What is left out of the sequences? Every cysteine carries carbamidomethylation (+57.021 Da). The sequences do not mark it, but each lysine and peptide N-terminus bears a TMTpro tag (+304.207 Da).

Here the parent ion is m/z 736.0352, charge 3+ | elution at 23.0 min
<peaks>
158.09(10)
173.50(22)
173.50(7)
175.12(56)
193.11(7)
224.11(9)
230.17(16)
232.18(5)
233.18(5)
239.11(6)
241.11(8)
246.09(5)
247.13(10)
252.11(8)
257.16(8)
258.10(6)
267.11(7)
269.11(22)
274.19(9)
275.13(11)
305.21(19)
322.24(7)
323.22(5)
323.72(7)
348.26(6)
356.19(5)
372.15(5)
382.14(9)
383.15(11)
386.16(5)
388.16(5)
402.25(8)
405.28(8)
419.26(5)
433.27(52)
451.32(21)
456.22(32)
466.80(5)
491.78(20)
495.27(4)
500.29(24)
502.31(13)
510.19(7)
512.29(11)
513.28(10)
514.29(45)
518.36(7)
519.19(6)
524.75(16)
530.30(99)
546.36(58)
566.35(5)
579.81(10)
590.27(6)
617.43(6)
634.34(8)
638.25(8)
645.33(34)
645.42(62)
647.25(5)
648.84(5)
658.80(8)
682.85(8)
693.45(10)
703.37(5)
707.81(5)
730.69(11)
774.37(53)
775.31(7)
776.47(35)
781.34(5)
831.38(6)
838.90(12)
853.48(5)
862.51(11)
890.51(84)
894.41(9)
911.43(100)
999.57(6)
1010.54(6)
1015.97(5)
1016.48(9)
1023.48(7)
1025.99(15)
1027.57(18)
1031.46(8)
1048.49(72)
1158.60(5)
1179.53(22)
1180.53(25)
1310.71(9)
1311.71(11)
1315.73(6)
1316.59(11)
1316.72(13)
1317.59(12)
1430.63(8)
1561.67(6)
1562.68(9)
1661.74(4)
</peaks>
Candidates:
- QLVMNHMHHEDQQVR 0.99
Modifications: only the fixed ones; Chemical formula: C86[13C]7H149N29[15N]2O27S2; Calculated mass: 2205.0856 Da; Precursor mass error: -0.8 ppm; Bond coverage: 14 of 14; Protein: V-type proton ATPase subunit H (Atp6v1h, A0A8I5ZWI2); Residues: 435-449
Labelled peaks:
158.09  y1-NH3+
175.12  y1+
224.11  int NH-CO
239.11  int HE-CO
241.11  int HM-CO
246.09  int MN
247.13  int HH-CO
252.11  int NH
257.16  y2-NH3+
267.11  int HE
269.11  int HM
274.19  y2+
275.13  int HH
305.21  whole tag
356.19  int QQV
372.15  int DQQ
382.14  int HED
383.15  int MNH
402.25  y3+
405.28  a1+
433.27  b1+
456.22  y7++
510.19  int HEDQ
512.29  y4-H2O+
513.28  y4-NH3+
514.29  b6++
518.36  a2+
519.19  int HHED
524.75  y8++
530.30  y4+
546.36  b2+
579.81  b7++
590.27  y9++
617.43  a3+
645.33  y5+
645.42  b3+
658.80  y10++
774.37  y6+
776.47  b4+
781.34  y12++
838.90  b11++
862.51  a5+
890.51  b5+
894.41  y7-NH3+
911.43  y7+
999.57  a6+
1010.54  b6-NH3+
1027.57  b6+
1031.46  y8-NH3+
1048.49  y8+
1158.60  b7+
1179.53  y9+
1180.53  y9+ M+1
1316.59  y10+
1317.59  y10+ M+1
1430.63  y11+
1561.67  y12+
1562.68  y12+ M+1

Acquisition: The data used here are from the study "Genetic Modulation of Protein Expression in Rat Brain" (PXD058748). The sample comes from Rattus norvegicus. Sample details: material: whole brain. The sample was digested using trypsin. Setup: Orbitrap Fusion, HCD.